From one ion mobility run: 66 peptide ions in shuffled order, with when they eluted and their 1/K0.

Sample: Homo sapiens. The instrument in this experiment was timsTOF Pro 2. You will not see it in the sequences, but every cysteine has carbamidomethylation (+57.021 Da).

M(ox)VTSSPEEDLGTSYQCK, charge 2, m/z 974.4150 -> 1/K0 1.162, RT 49.8 min
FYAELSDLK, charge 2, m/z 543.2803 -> 1/K0 0.895, RT 63.3 min
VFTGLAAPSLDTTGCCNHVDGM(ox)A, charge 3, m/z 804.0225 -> 1/K0 0.978, RT 71.5 min
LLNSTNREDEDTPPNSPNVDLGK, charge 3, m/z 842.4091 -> 1/K0 0.981, RT 54.1 min
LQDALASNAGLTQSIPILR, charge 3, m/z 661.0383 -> 1/K0 0.948, RT 86.3 min
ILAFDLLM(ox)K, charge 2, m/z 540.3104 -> 1/K0 0.895, RT 83.7 min
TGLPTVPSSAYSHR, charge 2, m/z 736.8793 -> 1/K0 1.018, RT 49.1 min
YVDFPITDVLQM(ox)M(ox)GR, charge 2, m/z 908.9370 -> 1/K0 1.122, RT 87.9 min
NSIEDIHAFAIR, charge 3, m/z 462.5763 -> 1/K0 0.853, RT 63.4 min
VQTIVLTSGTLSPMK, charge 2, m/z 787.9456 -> 1/K0 1.105, RT 71.8 min
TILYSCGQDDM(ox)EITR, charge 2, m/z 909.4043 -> 1/K0 1.099, RT 55.3 min
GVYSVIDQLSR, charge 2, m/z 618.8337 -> 1/K0 0.953, RT 71.0 min
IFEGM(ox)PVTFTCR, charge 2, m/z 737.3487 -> 1/K0 1.013, RT 62.6 min
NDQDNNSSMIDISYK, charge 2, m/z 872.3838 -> 1/K0 1.081, RT 58.7 min
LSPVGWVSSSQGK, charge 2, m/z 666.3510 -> 1/K0 0.970, RT 59.3 min
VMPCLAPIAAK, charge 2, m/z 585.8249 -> 1/K0 0.929, RT 63.0 min
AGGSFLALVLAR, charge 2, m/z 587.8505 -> 1/K0 0.898, RT 89.7 min
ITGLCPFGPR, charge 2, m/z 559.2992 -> 1/K0 0.938, RT 58.4 min
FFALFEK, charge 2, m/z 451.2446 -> 1/K0 0.803, RT 74.8 min
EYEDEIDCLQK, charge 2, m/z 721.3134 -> 1/K0 1.016, RT 55.2 min
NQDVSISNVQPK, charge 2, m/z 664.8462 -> 1/K0 0.980, RT 43.1 min
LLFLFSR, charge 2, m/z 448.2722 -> 1/K0 0.840, RT 83.0 min
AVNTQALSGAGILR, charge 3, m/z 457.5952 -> 1/K0 0.818, RT 62.5 min
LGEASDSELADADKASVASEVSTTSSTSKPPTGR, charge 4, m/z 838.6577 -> 1/K0 1.080, RT 57.5 min
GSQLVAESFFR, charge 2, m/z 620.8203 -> 1/K0 0.936, RT 71.0 min
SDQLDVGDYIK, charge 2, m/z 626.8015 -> 1/K0 0.953, RT 64.7 min
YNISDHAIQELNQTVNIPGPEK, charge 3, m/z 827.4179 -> 1/K0 0.965, RT 75.6 min
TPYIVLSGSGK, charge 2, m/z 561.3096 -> 1/K0 0.924, RT 55.0 min
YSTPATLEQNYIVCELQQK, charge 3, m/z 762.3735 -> 1/K0 0.987, RT 81.2 min
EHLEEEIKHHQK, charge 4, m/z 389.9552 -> 1/K0 0.715, RT 14.0 min
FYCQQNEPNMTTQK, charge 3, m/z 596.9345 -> 1/K0 0.859, RT 41.5 min
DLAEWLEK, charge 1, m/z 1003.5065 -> 1/K0 1.243, RT 74.9 min
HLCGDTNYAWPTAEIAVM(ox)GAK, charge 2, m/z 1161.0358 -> 1/K0 1.264, RT 69.7 min
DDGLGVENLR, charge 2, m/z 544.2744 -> 1/K0 0.907, RT 56.5 min
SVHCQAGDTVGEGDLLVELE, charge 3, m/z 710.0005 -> 1/K0 0.935, RT 80.6 min
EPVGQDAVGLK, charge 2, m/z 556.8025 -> 1/K0 0.906, RT 43.5 min
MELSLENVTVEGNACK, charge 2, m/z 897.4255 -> 1/K0 1.104, RT 70.2 min
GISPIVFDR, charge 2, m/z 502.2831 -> 1/K0 0.865, RT 64.0 min
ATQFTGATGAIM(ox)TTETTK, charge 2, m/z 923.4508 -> 1/K0 1.130, RT 52.7 min
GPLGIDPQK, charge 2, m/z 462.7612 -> 1/K0 0.829, RT 45.1 min
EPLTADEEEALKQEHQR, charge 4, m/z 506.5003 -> 1/K0 0.840, RT 44.1 min
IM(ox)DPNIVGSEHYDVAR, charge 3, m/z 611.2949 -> 1/K0 0.940, RT 54.5 min
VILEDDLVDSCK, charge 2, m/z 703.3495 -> 1/K0 1.056, RT 63.8 min
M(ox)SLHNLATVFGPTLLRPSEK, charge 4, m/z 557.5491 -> 1/K0 0.904, RT 74.0 min
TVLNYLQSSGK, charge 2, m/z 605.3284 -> 1/K0 0.972, RT 57.4 min
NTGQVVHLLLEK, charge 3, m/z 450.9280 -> 1/K0 0.747, RT 60.6 min
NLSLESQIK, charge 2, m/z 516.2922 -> 1/K0 0.896, RT 51.9 min
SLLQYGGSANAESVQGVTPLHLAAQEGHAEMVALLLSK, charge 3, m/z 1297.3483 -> 1/K0 1.249, RT 96.1 min
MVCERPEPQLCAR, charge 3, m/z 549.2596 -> 1/K0 0.884, RT 40.1 min
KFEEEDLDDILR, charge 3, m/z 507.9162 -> 1/K0 0.803, RT 69.9 min
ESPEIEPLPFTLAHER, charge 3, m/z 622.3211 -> 1/K0 0.933, RT 75.6 min
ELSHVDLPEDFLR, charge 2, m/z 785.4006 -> 1/K0 1.064, RT 75.7 min
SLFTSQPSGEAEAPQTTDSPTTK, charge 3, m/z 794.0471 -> 1/K0 0.972, RT 56.5 min
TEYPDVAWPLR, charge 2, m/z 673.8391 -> 1/K0 0.983, RT 77.5 min
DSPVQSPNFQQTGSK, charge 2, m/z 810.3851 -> 1/K0 1.035, RT 46.3 min
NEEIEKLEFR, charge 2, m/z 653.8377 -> 1/K0 0.992, RT 53.4 min
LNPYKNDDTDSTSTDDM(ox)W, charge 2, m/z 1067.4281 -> 1/K0 1.188, RT 56.2 min
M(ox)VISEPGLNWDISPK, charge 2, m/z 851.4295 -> 1/K0 1.108, RT 76.9 min
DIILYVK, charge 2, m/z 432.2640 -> 1/K0 0.818, RT 65.1 min
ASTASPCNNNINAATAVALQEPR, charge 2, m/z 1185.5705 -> 1/K0 1.282, RT 62.1 min
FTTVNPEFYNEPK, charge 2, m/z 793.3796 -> 1/K0 1.056, RT 61.6 min
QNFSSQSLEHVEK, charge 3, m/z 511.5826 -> 1/K0 0.852, RT 40.3 min
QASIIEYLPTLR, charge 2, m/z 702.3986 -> 1/K0 0.980, RT 85.9 min
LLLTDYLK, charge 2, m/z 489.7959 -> 1/K0 0.873, RT 78.2 min
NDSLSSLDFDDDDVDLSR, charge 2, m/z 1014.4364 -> 1/K0 1.177, RT 78.5 min
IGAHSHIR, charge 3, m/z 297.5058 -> 1/K0 0.677, RT 25.6 min